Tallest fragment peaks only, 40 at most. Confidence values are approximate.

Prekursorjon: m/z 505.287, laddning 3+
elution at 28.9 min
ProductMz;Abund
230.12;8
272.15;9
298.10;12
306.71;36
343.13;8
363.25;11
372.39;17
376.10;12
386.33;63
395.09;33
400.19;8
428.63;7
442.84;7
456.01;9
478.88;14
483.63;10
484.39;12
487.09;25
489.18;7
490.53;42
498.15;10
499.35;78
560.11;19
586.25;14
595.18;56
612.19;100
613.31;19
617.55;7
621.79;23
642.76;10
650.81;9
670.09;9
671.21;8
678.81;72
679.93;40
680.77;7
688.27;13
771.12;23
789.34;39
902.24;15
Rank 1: [+229.1629]-IGC[+57.0215]QTLPSRPR (almost certain)
Mods: a TMT 6/10/11-plex tag on the N-terminus and carbamidomethylation on C3; Chemical formula: C61[13C]4H113N20[15N]O18S; Theoretical neutral mass: 1512.8398 Da; Bonds covered: 7 of 10; Organism: Mus musculus; Neutral mass: 1512.839 Da; Order not fixed by the main ion series: P7-R9, P10-R11
Fragment assignments: y2 at 272.15, y5 at 612.19, y5^2 at 306.71, y6^2 at 363.25, y9^3 at 372.39, y10^2 at 586.25, b1 at 343.13, b2 at 400.19, b3 at 560.11, b4 at 688.27, b5 at 789.34, b5^2 at 395.09, b6 at 902.24, b9^2 at 621.79, y4-17 at 498.15, b5-18^2 at 386.33, b6-18^2 at 442.84, b10^2 or b4-18 at 670.09, precursor-18^3 at 499.35, y5 M+1 at 613.31

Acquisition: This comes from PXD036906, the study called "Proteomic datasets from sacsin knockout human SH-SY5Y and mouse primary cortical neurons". Source species: Mus musculus. Proteins were digested with trypsin. Acquired with CID fragmentation. Expect fragment mass errors of up to 0.5 m/z.